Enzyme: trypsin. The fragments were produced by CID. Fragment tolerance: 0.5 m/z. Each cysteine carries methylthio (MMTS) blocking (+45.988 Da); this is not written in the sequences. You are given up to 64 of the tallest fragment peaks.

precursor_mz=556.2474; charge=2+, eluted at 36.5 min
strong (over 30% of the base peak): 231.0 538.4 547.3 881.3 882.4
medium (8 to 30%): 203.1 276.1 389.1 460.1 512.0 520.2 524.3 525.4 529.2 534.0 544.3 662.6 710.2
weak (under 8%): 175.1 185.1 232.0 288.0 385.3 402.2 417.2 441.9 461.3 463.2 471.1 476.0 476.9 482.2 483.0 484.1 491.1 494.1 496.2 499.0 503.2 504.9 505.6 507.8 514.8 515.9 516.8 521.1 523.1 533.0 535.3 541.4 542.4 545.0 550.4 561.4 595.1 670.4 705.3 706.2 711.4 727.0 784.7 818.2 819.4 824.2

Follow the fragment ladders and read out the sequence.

Precursor record: m/z 556.2474 | charge 2+ | neutral mass 1110.480 Da.

y series, C-terminal residue first, counted from water plus a proton (19.018):
y1 175.1: +156.1 = R
y2 276.1: +101.0 = T
y3 389.1: +113.0 = L/I
y4 460.1: +71.0 = A
y6 710.2: +250.1 = a mass that would fit C(+45.99) + T, or H + L/I, or S + Y
y7 824.2: +114.0 = N
y8 881.3: +57.1 = G
End of the y ladder to MH+: 230.2 = a mass that would fit D + D, or E + T, or M + V

b series | from N-terminus | start H+ (1.007):
b2 231.0: +230.0 = a mass that would fit D + D, or E + T, or M + V
b3 288.0: +57.0 = G
b4 402.2: +114.2 = N

Putting the steps together: [gap 230.0]GN[gap 250.1]ALTR. This is not a full sequence. Leu and Ile weigh the same, so both are written L.

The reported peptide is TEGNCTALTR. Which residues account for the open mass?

Gap 230.0 -> TE (230.090)
Gap 250.1 -> C[Methylthio]T (250.045)
Total: 1110.480 Da calculated, 1110.480 Da from the precursor.

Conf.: 0.99
Peak assignments:
m/z 547.3: parent-H2O++
m/z 881.3: y8
m/z 231.0: b2
m/z 882.4: y8 isotope
m/z 710.2: y6
m/z 203.1: a2
m/z 389.1: y3
m/z 276.1: y2
m/z 460.1: y4
m/z 534.0: b5-NH3
m/z 544.3: y5-NH3
m/z 402.2: b4
m/z 824.2: y7
m/z 533.0: b5-H2O
m/z 505.6: y9++
m/z 711.4: y6 isotope
m/z 461.3: y4 isotope
m/z 288.0: b3
m/z 523.1: a5
m/z 818.2: b8-H2O
m/z 175.1: y1